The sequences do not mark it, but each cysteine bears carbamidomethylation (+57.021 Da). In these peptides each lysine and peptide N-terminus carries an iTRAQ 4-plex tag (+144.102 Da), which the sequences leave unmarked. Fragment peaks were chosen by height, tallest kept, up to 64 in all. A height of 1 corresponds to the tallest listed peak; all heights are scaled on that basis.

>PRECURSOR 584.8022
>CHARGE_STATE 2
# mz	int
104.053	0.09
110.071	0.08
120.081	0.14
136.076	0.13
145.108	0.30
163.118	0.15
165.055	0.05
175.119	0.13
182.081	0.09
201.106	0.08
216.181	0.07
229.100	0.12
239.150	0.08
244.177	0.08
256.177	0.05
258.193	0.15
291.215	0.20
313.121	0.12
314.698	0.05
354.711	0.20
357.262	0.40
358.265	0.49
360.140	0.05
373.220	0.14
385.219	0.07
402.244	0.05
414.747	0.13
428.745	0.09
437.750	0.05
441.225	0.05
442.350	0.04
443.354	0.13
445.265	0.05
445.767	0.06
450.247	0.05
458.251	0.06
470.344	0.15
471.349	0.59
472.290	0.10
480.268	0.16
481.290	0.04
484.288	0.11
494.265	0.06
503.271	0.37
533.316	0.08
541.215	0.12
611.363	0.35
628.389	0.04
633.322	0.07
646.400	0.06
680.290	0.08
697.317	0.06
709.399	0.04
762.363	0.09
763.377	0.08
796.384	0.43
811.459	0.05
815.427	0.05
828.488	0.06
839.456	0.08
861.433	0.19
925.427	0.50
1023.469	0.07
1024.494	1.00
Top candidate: VEVRPMMY
Certainty: 99%
PTMs: only the fixed ones
Monoisotopic mass: 1167.5902 Da
Error: -0.3 ppm
Explained intensity: 35%
Bond coverage: 6 of 7
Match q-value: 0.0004
Taxon: Mus musculus
Peptide ends: one end was not made by the enzyme
Peak identities: 104.053 (immonium M), 136.076 (immonium Y), 145.108 (intact tag), 182.081 (y1), 216.181 (a1), 244.177 (b1), 313.121 (y2), 314.698 (b4(2+)), 354.711 (b5-17(2+)), 360.140 (int PMM), 373.220 (b2), 385.219 (int EVR), 428.745 (b6(2+)), 472.290 (b3), 494.265 (b7(2+)), 541.215 (y4), 611.363 (b4-17), 628.389 (b4), 680.290 (y5-17), 697.317 (y5), 796.384 (y6), 839.456 (b6-17), 925.427 (y7)

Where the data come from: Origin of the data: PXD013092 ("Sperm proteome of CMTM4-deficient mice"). Sample species: Mus musculus. Recorded for this sample: material: sperm; itraq mix: Cmtm4 knockout and wild type. Digestion of the proteins employed trypsin. Acquisition was done on Q Exactive.